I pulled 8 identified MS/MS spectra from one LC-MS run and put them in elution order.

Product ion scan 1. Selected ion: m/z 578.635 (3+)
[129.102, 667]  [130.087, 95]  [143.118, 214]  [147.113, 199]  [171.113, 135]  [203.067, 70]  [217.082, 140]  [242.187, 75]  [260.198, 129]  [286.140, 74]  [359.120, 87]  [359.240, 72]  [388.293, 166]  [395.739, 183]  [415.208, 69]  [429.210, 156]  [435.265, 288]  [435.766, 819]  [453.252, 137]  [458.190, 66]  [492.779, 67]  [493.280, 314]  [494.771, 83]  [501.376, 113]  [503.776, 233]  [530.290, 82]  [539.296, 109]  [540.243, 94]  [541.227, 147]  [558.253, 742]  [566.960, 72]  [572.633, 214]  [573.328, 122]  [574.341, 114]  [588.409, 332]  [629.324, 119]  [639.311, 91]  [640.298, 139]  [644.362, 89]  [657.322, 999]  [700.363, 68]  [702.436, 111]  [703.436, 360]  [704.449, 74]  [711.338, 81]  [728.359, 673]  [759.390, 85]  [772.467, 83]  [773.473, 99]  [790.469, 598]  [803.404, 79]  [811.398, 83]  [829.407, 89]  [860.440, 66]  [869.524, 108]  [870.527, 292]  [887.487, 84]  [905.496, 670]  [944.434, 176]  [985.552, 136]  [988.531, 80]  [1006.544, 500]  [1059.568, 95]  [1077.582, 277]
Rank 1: KANDEVATDSDSLKLK
Estimated confidence: 99%
Chemical formula: C72H124N20O29; Protein's organism: Methanococcus maripaludis; Residues the ladder does not order: A2-D4
Fragment assignments: 129.102 is y1-18, 130.087 is y1-17, 143.118 is int(VA-28), 147.113 is y1, 171.113 is int(VA), 203.067 is int(DS), 217.082 is int(TD), 242.187 is y2-18, 260.198 is y2, 359.120 is int(NDE), 388.293 is y3, 395.739 is y7^2, 415.208 is b8^2, 429.210 is b4, 453.252 is y8^2, 458.190 is int(NDEV), 494.771 is y9-18^2, 501.376 is y4, 503.776 is y9^2, 530.290 is y10-18^2, 539.296 is y10^2, 540.243 is b5-18, 541.227 is b5-17, 558.253 is b5, 572.633 is p-18^3, 588.409 is y5, 629.324 is a6, 639.311 is b6-18, 640.298 is b6-17, 657.322 is b6, 700.363 is a7, 703.436 is y6, 711.338 is b7-17, 728.359 is b7, 790.469 is y7, 803.404 is y15^2, 811.398 is b8-18, 829.407 is b8, 887.487 is y8-18, 905.496 is y8, 944.434 is b9, 988.531 is y9-18, 1006.544 is y9, 1059.568 is y10-18, 1077.582 is y10

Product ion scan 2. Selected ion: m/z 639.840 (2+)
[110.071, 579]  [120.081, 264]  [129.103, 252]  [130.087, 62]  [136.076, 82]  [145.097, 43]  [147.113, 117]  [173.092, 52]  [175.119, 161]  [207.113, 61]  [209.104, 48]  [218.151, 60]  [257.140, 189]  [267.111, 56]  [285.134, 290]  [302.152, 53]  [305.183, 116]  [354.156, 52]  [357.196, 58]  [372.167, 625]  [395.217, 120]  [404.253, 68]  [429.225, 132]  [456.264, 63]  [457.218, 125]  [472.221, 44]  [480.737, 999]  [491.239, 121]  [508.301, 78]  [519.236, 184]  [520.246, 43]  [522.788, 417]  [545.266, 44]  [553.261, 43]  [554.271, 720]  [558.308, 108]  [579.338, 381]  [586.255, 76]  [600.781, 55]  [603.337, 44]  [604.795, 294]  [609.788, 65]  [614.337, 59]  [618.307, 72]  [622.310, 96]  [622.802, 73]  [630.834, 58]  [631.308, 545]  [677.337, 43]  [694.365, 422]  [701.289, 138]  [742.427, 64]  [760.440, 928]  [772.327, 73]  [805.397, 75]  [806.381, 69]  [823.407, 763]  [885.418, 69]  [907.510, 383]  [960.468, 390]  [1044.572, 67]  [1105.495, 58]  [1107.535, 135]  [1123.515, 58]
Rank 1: YAHFPMKVSAK
Estimated confidence: 99%
Chemical formula: C60H91N15O14S; Protein's organism: Methanococcus maripaludis; Residues the ladder does not order: P5-K7
Fragment assignments: 110.071 is imm. H, 120.081 is imm. F, 129.103 is y1-18, 130.087 is y1-17, 136.076 is imm. Y, 147.113 is y1, 207.113 is a2, 218.151 is y2, 305.183 is y3, 354.156 is b3-18, 357.196 is int(PMK), 372.167 is b3, 404.253 is y4, 456.264 is int(PMKV), 491.239 is a4, 519.236 is b4, 522.788 is y9^2, 558.308 is y10^2, 614.337 is int(PMKVSA), 630.834 is p-18^2, 742.427 is y7-18, 760.440 is y7, 907.510 is y8, 1044.572 is y9

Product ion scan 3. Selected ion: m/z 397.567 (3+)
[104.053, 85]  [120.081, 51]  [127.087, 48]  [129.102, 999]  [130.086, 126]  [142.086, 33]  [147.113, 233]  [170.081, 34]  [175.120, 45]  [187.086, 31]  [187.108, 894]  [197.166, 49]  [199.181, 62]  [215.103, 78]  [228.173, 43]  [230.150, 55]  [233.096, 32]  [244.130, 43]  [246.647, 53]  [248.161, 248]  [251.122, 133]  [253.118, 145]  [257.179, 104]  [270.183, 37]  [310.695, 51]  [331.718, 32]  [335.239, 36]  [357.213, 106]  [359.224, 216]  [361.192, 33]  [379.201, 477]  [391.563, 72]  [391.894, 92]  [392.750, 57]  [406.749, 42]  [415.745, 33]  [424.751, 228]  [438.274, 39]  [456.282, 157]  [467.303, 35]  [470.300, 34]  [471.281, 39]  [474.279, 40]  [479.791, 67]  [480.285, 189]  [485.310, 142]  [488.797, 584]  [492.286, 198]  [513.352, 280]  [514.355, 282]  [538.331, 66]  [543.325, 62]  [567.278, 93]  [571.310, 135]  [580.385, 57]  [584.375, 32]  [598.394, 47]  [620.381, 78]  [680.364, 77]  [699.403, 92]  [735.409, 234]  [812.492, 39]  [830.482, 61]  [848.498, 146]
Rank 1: DVKIDKIMTK
Estimated confidence: 99%
Chemical formula: C52H95N13O16S; Protein's organism: Methanococcus maripaludis; Residues the ladder does not order: none
Fragment assignments: 104.053 is imm. M, 129.102 is y1-18, 130.086 is y1-17, 147.113 is y1, 187.108 is a2, 215.103 is b2, 228.173 is int(VK), 230.150 is y2-18, 233.096 is int(MT), 244.130 is int(DK), 246.647 is y4^2, 248.161 is y2, 310.695 is y5^2, 357.213 is int(KID), 359.224 is y9^3, 361.192 is y3-18, 379.201 is y3, 391.563 is p-18^3, 391.894 is p-17^3, 406.749 is b7^2, 415.745 is y7-18^2, 424.751 is y7^2, 438.274 is b4-18, 456.282 is b4, 470.300 is int(IDKI), 474.279 is y4-18, 479.791 is y8-18^2, 480.285 is y8-17^2, 485.310 is int(KIDK), 488.797 is y8^2, 492.286 is y4, 538.331 is y9^2, 571.310 is b5, 620.381 is y5, 699.403 is b6, 735.409 is y6, 812.492 is b7, 830.482 is y7-18, 848.498 is y7

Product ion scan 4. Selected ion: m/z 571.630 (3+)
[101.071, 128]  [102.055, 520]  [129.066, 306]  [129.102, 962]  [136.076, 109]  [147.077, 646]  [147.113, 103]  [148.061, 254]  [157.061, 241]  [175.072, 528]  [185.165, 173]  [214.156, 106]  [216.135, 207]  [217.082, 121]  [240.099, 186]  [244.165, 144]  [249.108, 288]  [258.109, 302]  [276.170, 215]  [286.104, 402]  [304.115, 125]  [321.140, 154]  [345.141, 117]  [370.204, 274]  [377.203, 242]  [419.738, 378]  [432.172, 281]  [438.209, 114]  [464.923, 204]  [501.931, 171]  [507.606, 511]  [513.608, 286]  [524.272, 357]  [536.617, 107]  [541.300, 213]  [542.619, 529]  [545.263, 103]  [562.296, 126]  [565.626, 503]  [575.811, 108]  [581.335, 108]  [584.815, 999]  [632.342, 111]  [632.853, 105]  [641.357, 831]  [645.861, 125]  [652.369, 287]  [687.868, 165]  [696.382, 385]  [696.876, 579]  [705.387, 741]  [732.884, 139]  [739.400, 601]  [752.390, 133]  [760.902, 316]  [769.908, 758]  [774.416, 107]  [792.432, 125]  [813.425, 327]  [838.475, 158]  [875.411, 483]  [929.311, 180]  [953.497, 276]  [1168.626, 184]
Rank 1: SSEQISKDVSKFKTE
Estimated confidence: 99%
Chemical formula: C73H121N19O28; Protein's organism: Methanococcus maripaludis; Residues the ladder does not order: none
Fragment assignments: 101.071 is imm. Q, 102.055 is imm. E, 147.077 is a2, 148.061 is y1, 157.061 is b2-18, 175.072 is b2, 216.135 is int(SK), 217.082 is int(SE), 240.099 is int(EQ-18), 249.108 is y2, 258.109 is int(EQ), 276.170 is int(KF), 286.104 is b3-18, 304.115 is b3, 345.141 is int(SEQ), 370.204 is y6^2, 377.203 is y3, 419.738 is y7^2, 432.172 is b4, 438.209 is b8^2, 513.608 is y13^3, 524.272 is y4, 541.300 is y9^2, 542.619 is y14^3, 545.263 is b5, 565.626 is p-18^3, 575.811 is y10-18^2, 584.815 is y10^2, 641.357 is y11^2, 652.369 is y5, 696.382 is y12-18^2, 696.876 is y12-17^2, 705.387 is y12^2, 732.884 is b13^2, 739.400 is y6, 760.902 is y13-18^2, 769.908 is y13^2, 813.425 is y14^2, 838.475 is y7, 875.411 is b8, 953.497 is y8, 1168.626 is y10

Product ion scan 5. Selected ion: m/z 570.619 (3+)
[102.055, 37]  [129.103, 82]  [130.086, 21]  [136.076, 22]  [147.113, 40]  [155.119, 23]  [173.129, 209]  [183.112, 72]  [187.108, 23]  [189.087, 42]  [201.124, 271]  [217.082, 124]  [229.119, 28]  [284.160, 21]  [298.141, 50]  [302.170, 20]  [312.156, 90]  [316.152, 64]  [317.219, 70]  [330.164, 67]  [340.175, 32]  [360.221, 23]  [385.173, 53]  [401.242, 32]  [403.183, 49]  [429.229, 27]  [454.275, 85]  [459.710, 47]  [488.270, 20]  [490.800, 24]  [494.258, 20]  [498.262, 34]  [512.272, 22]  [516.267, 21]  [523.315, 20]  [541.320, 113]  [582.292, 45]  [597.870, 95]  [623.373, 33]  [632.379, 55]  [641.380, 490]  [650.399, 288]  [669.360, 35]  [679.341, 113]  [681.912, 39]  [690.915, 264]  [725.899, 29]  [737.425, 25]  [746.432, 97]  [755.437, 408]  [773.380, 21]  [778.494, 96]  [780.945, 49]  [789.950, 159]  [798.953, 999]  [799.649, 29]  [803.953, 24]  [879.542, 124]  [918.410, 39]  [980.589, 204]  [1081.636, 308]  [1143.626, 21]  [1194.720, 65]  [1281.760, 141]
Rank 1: KHYNYPDLPSGYQK
Estimated confidence: 90%
Chemical formula: C79H112N20O23; Protein's organism: Methanococcus maripaludis; Residues the ladder does not order: K1-Y3, N4-D7, S10-Q13
Fragment assignments: 129.103 is y1-18, 130.086 is y1-17, 136.076 is imm. Y, 147.113 is y1, 340.175 is y6^2, 429.229 is b3, 459.710 is b7^2, 582.292 is y5, 679.341 is y6, 918.410 is b7

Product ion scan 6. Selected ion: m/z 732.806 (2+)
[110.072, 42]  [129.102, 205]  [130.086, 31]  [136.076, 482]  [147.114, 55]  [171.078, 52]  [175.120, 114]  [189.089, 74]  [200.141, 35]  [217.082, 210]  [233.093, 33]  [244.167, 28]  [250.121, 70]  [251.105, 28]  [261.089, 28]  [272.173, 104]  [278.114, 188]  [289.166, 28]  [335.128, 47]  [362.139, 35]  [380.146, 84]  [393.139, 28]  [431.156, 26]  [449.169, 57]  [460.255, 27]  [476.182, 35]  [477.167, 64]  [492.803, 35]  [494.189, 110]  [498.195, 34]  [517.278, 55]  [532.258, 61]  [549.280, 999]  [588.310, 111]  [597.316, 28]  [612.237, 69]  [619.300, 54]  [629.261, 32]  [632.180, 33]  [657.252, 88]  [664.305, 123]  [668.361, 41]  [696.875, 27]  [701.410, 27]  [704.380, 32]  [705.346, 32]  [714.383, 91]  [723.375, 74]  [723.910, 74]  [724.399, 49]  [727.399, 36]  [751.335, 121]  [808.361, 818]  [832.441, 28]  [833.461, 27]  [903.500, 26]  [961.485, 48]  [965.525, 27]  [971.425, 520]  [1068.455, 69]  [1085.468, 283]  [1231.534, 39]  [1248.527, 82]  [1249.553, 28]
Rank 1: TDYNYGSDPYNR
Estimated confidence: 99%
Chemical formula: C63H85N17O24; Protein's organism: Methanococcus maripaludis; Residues the ladder does not order: T1-D2, P9-Y10
Fragment assignments: 136.076 is imm. Y, 175.120 is y1, 189.089 is a2, 217.082 is b2, 250.121 is int(YN-28), 278.114 is int(YN), 289.166 is y2, 362.139 is b3-18, 380.146 is b3, 393.139 is int(DYN), 476.182 is b4-18, 477.167 is b4-17, 494.189 is b4, 498.195 is int(YNYG), 532.258 is y4-17, 549.280 is y4, 629.261 is a5, 657.252 is b5, 664.305 is y5, 751.335 is y6, 808.361 is y7, 971.425 is y8, 1085.468 is y9, 1248.527 is y10

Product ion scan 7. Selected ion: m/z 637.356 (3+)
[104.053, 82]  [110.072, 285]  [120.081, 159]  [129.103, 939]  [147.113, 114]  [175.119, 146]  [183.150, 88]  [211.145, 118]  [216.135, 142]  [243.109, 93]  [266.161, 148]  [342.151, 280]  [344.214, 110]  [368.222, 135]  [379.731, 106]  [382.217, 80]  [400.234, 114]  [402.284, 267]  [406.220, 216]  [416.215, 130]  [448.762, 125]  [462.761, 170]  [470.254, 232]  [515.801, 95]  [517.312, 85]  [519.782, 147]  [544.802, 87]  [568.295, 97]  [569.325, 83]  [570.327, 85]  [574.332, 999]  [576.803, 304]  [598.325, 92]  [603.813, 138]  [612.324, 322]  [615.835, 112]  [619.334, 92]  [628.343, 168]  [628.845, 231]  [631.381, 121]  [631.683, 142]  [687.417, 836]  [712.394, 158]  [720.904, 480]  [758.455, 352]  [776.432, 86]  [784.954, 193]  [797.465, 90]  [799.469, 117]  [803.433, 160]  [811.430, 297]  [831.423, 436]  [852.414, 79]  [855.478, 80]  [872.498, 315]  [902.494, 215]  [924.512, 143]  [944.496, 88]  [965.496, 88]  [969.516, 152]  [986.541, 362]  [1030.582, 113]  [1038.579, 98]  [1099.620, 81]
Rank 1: FGHKPLMINNAIGDKVR
Estimated confidence: 99%
Chemical formula: C85H140N26O22S; Protein's organism: Methanococcus maripaludis; Residues the ladder does not order: F1-G2, P5-L6, K15-V16
Fragment assignments: 104.053 is imm. M, 110.072 is imm. H, 120.081 is imm. F, 175.119 is y1, 183.150 is int(PL-28), 211.145 is int(PL), 266.161 is int(HK), 344.214 is y6^2, 379.731 is y7^2, 402.284 is y3, 406.220 is b7^2, 462.761 is b8^2, 470.254 is b4, 517.312 is y4, 519.782 is b9^2, 568.295 is b10-17^2, 569.325 is y15^3, 574.332 is y5, 576.803 is b10^2, 603.813 is b11-17^2, 612.324 is b11^2, 615.835 is y11^2, 631.683 is p-17^3, 687.417 is y6, 712.394 is y13-17^2, 720.904 is y13^2, 758.455 is y7, 776.432 is y14-17^2, 784.954 is y14^2, 811.430 is b7, 855.478 is y8-17, 872.498 is y8, 924.512 is b8, 969.516 is y9-17, 986.541 is y9, 1099.620 is y10

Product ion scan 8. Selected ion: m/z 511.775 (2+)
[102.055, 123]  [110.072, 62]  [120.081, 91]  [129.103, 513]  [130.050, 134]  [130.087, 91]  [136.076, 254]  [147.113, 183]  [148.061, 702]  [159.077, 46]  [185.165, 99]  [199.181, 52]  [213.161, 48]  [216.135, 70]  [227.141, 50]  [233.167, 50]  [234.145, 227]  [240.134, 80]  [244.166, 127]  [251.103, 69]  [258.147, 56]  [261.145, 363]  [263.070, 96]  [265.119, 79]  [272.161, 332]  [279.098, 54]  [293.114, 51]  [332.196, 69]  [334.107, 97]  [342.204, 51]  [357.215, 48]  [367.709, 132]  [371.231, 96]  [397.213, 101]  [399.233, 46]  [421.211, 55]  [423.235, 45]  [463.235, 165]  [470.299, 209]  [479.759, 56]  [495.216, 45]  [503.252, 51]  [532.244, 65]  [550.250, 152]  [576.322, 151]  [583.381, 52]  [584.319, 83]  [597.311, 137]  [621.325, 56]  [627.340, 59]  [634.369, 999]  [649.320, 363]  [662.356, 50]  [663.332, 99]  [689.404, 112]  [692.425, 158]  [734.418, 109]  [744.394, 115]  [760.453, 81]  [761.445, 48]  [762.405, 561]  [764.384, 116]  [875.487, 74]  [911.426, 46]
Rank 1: YEKEVIIE
Estimated confidence: 99%
Chemical formula: C47H75N9O16; Protein's organism: Methanococcus maripaludis; Residues the ladder does not order: Y1-E2
Fragment assignments: 102.055 is imm. E, 130.050 is y1-18, 136.076 is imm. Y, 148.061 is y1, 261.145 is y2, 265.119 is a2, 293.114 is b2, 342.204 is int(EVI), 357.215 is int(KEV), 421.211 is b3, 470.299 is int(KEVI), 532.244 is b4-18, 550.250 is b4, 621.325 is a5, 649.320 is b5, 744.394 is b6-18, 762.405 is b6, 875.487 is b7

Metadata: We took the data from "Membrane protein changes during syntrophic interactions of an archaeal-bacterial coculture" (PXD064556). Organisms in this study: Nitratidesulfovibrio vulgaris str. Hildenborough and Methanococcus maripaludis S2. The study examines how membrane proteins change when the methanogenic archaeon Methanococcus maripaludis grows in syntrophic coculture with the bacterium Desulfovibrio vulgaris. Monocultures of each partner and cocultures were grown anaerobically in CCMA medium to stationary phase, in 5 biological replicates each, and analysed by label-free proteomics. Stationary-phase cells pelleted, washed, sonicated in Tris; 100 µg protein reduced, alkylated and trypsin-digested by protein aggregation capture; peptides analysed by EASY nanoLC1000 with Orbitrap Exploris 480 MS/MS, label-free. The proteins were cleaved with trypsin. How were the spectra acquired? On Orbitrap Exploris 480, using HCD.